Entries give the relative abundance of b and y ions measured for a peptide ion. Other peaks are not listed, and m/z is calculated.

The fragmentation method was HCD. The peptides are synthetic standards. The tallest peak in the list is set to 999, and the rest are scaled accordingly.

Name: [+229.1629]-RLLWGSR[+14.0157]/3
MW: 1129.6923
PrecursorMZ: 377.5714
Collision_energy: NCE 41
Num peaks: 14
189.135 749 y1
193.639 529 b1(2+)
250.181 30 b2(2+)
276.167 110 y2
306.723 30 b3(2+)
333.188 999 y3
386.271 110 b1
399.763 20 b4(2+)
428.274 20 b5(2+)
499.355 30 b2
519.267 549 y4
612.439 20 b3
632.352 140 y5
745.436 90 y6

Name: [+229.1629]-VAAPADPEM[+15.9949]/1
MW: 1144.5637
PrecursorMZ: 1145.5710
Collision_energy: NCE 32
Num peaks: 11
329.239 160 b1
392.149 130 y3
400.276 300 b2
471.313 539 b3
507.176 30 y4
568.366 30 b4
639.403 90 b5
675.265 90 y6
746.303 20 y7
754.430 999 b6
980.525 40 b8

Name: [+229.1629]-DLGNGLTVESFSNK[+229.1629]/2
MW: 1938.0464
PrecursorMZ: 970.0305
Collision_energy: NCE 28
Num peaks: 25
345.197 939 b1
376.276 519 y1
458.281 669 b2
490.319 420 y2
515.303 240 b3
577.351 529 y3
629.346 619 b4
686.367 430 b5
724.419 260 y4
799.451 799 b6
811.451 999 y5
900.499 470 b7
940.494 959 y6
999.567 539 b8
1039.562 539 y7
1128.610 669 b9
1140.610 779 y8
1215.642 130 b10
1253.694 150 y9
1310.715 360 y10
1362.710 140 b11
1424.758 90 y11
1481.780 350 y12
1563.785 110 b13
1594.864 220 y13

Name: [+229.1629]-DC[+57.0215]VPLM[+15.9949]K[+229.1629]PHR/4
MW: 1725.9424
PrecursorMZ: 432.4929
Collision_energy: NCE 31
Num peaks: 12
175.119 129 y1
205.119 11 y3(2+)
312.178 11 y2
345.197 172 b1
375.225 129 y7(3+)
383.748 75 y4(2+)
409.231 118 y3
457.266 193 y5(2+)
505.228 999 b2
513.808 183 y6(2+)
562.334 988 y7(2+)
604.296 258 b3

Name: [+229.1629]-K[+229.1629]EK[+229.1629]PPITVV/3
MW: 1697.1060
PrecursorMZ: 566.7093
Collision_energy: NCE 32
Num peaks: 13
118.086 143 y1
217.155 285 y2
294.218 86 b1(2+)
318.202 29 y3
358.739 171 b2(2+)
537.368 999 b3(2+)
585.894 57 b4(2+)
625.392 371 y6
690.963 542 b6(2+)
716.471 29 b2
741.487 885 b7(2+)
791.021 228 b8(2+)
982.650 57 y7